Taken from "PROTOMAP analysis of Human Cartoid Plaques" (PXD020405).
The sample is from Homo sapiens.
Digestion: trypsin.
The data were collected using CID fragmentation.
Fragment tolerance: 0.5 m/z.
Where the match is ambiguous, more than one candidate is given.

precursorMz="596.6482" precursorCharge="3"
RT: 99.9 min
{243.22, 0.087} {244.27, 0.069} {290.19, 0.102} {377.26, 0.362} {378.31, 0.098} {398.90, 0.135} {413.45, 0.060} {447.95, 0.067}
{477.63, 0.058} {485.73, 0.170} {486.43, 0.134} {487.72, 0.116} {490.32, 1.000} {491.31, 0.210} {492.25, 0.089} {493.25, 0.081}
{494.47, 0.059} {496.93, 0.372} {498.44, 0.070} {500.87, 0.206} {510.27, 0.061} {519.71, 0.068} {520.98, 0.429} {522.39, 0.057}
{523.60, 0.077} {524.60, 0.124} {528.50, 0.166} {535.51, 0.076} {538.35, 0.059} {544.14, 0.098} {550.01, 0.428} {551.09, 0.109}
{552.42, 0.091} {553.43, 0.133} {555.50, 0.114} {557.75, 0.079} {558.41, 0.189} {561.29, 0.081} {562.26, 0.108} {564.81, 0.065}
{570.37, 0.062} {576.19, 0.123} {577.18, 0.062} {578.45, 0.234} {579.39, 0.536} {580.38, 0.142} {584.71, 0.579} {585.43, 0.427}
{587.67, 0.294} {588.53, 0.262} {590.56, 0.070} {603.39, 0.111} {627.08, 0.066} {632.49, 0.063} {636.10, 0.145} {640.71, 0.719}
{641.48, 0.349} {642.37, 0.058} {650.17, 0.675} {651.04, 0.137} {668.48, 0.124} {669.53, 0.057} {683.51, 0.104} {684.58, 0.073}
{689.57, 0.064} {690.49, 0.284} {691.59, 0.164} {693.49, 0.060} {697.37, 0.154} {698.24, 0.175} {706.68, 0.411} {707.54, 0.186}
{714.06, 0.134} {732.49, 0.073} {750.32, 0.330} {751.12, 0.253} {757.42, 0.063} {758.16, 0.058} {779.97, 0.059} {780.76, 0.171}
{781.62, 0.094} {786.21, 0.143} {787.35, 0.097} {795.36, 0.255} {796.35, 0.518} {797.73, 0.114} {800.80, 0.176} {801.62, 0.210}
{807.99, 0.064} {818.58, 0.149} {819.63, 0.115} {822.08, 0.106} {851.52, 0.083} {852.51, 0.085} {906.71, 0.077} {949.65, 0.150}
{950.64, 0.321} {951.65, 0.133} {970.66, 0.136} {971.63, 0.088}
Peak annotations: 490.32 (y4); 650.17 (b12^2); 796.35 (b7); 550.01 (b10^2); 706.68 (b13^2); 496.93 (y9^2); 377.26 (y3); 750.32 (b14^2); 690.49 (y6); 491.31 (y4+i); 485.73 (b8^2); 691.59 (y6+i); 818.58 (y8); 970.66 (b8); 398.90 (b7^2); 603.39 (y5); 683.51 (b6); 290.19 (y2); 378.31 (y3+i); 552.42 (b5-H2O); 971.63 (b8+i); 570.37 (b5)
Assignment: KSPQELLC[Propionamide]GASLISDR (confidence 90%)
Modifications: propionamide on C8; Formula: C75H130N22O26S; Calculated mass: 1786.9247 Da; Explained intensity: 35%; Cleavages seen: 9 of 15; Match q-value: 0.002; Measured neutral mass: 1786.923 Da; Residues whose order the peaks leave open: K1-E5, G9-A10, D15-R16